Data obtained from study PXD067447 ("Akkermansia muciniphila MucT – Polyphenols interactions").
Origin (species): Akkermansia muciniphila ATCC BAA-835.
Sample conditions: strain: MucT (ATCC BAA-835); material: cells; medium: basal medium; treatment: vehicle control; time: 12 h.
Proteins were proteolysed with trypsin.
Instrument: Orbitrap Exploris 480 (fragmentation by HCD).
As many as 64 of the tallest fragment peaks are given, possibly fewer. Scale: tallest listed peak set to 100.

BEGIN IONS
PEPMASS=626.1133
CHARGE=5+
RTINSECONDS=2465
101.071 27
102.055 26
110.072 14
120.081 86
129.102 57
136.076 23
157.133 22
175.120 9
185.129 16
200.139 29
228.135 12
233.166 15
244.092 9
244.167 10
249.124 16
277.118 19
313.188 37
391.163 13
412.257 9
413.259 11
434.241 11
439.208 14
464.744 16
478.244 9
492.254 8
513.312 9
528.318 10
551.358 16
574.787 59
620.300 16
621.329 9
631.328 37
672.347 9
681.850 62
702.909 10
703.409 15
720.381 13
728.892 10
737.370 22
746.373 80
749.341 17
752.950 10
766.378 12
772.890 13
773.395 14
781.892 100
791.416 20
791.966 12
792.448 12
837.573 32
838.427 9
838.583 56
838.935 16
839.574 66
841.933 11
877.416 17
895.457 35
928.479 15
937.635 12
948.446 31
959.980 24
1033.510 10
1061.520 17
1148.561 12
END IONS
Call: AKYAGEEQALFENLAETLGYHANKTAMR (very high)
Mods: none; Elemental formula: C137H212N38O44S; Theoretical neutral mass: 3125.5240 Da; Precursor error: +1.9 ppm; Bond coverage: 20 of 27; Source protein: DUF2851 family protein (Amuc_1121, B2UR62); Measured neutral mass: 3125.530 Da; Order taken from the database: A1-K2, Y3-A4, G5-E6, G19-Y20, N23-K24, T25-M27
Peaks accounted for: 101.071 (immonium Q) | 102.055 (immonium E) | 110.072 (immonium H) | 120.081 (immonium F) | 136.076 (immonium Y) | 157.133 (int. AL-CO) | 175.120 (y1) | 185.129 (int. AL) | 200.139 (b2) | 228.135 (int. NL) | 244.092 (int. EN) | 249.124 (int. FE-CO) | 277.118 (int. FE) | 313.188 (int. QAL) | 391.163 (int. FEN) | 434.241 (b4) | 439.208 (b8++) | 464.744 (y8++) | 478.244 (y4) | 574.787 (y10++) | 620.300 (b6) | 631.328 (y11++) | 681.850 (y12++) | 720.381 (y6) | 737.370 (y13-H2O++) | 746.373 (y13++) | 749.341 (b7) | 772.890 (y14-H2O++) | 773.395 (y14-H2O++ M+1) | 781.892 (y14++) | 791.416 (y7) | 838.427 (y15++) | 838.935 (y15++ M+1) | 877.416 (b8) | 895.457 (y16++) | 928.479 (y8) | 948.446 (b9) | 959.980 (y17++) | 1033.510 (y18++) | 1061.520 (b10) | 1148.561 (y10)